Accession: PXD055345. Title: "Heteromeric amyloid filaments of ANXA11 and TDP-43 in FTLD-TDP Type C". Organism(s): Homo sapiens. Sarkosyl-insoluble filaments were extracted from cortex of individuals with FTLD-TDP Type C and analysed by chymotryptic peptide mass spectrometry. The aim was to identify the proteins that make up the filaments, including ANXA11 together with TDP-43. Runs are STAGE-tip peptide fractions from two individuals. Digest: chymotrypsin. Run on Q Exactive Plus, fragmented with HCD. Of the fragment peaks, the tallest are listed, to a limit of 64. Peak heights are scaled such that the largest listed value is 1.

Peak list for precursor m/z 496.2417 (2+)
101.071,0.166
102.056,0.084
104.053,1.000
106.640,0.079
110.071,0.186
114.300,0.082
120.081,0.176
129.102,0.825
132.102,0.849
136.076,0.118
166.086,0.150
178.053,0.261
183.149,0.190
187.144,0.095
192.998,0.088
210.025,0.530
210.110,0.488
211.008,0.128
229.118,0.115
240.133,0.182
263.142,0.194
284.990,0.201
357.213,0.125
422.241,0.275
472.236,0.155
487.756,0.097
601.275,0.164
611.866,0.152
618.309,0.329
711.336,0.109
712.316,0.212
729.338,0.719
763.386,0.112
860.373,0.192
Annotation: 132.102: y1; 263.142: y2; 357.213: b3; 472.236: b4; 601.275: b5; 729.338: b6; 860.373: b7; 240.133: b2-H2O; 711.336: b6-H2O; 712.316: b6-NH3; 229.118: internal EV; 101.071: imm(Q); 102.056: imm(E); 104.053: imm(M)
Top candidate: KEVDEQML
Confidence in the match: confident, 99%
Next best: none
Chemical formula: C41H70N10O16S
Monoisotopic mass: 990.4692 Da
Mass error: -0.4 ppm
Share of listed intensity explained: 48%
Cleavages seen: 5 of 7
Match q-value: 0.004
Neutral mass: 990.469 Da